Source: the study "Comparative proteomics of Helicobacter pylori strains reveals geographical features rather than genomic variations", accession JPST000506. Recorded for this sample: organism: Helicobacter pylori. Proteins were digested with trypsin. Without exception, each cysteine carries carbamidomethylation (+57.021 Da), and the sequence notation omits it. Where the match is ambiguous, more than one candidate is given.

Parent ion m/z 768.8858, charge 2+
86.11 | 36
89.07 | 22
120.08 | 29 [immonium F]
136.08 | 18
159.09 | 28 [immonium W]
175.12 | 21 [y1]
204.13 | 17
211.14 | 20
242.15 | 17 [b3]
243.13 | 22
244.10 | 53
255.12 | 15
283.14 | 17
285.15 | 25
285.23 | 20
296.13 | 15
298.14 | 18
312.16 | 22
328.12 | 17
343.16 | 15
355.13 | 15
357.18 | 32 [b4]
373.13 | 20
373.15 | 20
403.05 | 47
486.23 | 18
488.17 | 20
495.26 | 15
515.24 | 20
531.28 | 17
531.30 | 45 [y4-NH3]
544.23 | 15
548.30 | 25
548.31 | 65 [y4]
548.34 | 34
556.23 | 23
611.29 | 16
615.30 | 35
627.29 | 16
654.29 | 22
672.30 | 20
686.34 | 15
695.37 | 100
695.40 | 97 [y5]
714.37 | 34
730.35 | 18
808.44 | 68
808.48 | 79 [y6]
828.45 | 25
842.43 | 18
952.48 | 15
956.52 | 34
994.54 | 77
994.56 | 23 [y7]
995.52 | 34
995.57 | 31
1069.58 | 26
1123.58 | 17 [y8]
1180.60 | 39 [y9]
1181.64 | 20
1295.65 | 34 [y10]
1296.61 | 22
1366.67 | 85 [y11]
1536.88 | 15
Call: GIADGQ(+0.98)WLFPIYR
Match confidence: confident
Modified residues: deamidation on Q6 | Molecular formula: C74H105N17O19 | Monoisotopic mass: 1535.7773 Da | Cleavages seen: 9 of 12 | Observed mass: 1535.757 Da